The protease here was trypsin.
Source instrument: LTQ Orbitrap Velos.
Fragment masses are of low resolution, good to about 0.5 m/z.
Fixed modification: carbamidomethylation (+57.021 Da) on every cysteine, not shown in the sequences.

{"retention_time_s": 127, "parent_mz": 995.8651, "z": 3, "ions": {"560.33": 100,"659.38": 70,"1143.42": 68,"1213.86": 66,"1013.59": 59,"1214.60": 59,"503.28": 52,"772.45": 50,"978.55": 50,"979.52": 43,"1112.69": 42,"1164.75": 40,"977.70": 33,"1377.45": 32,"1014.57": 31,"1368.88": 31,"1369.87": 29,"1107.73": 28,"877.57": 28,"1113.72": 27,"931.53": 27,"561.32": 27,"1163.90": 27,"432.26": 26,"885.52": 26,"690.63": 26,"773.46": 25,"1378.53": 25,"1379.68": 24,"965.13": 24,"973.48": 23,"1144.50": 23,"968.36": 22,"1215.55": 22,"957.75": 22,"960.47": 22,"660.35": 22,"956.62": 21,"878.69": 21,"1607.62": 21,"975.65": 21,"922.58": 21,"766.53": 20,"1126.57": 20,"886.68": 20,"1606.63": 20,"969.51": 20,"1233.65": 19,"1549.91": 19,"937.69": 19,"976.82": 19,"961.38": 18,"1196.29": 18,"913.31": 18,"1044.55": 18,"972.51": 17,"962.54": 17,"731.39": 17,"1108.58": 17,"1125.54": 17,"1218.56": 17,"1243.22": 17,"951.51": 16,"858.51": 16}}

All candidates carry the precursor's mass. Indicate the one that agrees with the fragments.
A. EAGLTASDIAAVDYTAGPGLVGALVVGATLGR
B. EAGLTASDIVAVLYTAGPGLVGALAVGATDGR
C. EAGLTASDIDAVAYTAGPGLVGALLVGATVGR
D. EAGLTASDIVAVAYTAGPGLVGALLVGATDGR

Answer: C, EAGLTASDIDAVAYTAGPGLVGALLVGATVGR. b and y ions with a match: 13 for A, 4 for B, 20 for C and 5 for D.

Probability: 0.99
Ions assigned: 432.26 y4; 503.28 y5; 560.33 y6; 561.32 y6 isotope; 659.38 y7; 660.35 y7 isotope; 690.63 y15(2+); 766.53 b16-18(2+); 772.45 y8; 773.46 y8 isotope; 858.51 b9; 877.57 y19-18(2+); 885.52 y9; 937.69 b20(2+); 956.62 y10; 973.48 b10; 1013.59 y11; 1014.57 y11 isotope; 1044.55 b11; 1107.73 b24(2+); 1112.69 y12; 1113.72 y12 isotope; 1125.54 b12-18; 1143.42 b12; 1144.50 b12 isotope; 1213.86 b26(2+); 1214.60 b13; 1215.55 b13 isotope; 1368.88 b30-18(2+); 1377.45 b30(2+) or b14; 1606.63 b17; 1607.62 b17 isotope